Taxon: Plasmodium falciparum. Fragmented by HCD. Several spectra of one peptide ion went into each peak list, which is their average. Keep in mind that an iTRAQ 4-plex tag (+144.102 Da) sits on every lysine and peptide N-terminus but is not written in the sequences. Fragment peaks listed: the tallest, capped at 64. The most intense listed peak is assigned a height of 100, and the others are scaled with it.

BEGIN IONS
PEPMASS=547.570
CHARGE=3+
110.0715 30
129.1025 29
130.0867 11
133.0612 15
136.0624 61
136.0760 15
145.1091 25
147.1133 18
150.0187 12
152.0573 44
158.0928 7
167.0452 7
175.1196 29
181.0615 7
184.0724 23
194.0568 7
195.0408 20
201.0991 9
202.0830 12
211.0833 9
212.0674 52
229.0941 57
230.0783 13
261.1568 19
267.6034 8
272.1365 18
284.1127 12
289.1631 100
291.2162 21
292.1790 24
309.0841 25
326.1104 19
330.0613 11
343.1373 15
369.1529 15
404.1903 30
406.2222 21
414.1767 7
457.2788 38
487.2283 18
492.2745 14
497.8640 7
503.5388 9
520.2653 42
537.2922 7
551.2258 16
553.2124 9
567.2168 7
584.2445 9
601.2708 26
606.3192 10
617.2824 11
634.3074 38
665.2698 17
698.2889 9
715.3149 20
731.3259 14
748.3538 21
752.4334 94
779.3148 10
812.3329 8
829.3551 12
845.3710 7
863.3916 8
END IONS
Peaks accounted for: intact tag = 145.1091; y1-NH3 = 158.0928; y1 = 175.1196; y4-NH3²⁺ = 267.6034; y2-NH3 = 272.1365; y2 = 289.1631; b1 = 292.1790; internal NNN = 343.1373; y3 = 404.1903; b2 = 406.2222; y4-CH4SO = 487.2283; a3 = 492.2745; b3 = 520.2653; y4 = 551.2258; y5-CH4SO = 601.2708; a4 = 606.3192; b4-NH3 = 617.2824; b4 = 634.3074; y5 = 665.2698; y6-CH4SO = 715.3149; b5-NH3 = 731.3259; b5 = 748.3538; y6 = 779.3148; y7-CH4SO = 829.3551; b6-NH3 = 845.3710
Sequence: FNNNNNNNM(+15.99)DNR (99%)
Modified residues: oxidation on M9 | Elemental formula: C60[13C]3H97N24[15N]O25S | Intensity explained: 41% | Backbone bonds with an ion: 11 of 11 | Residues whose order the peaks leave open: none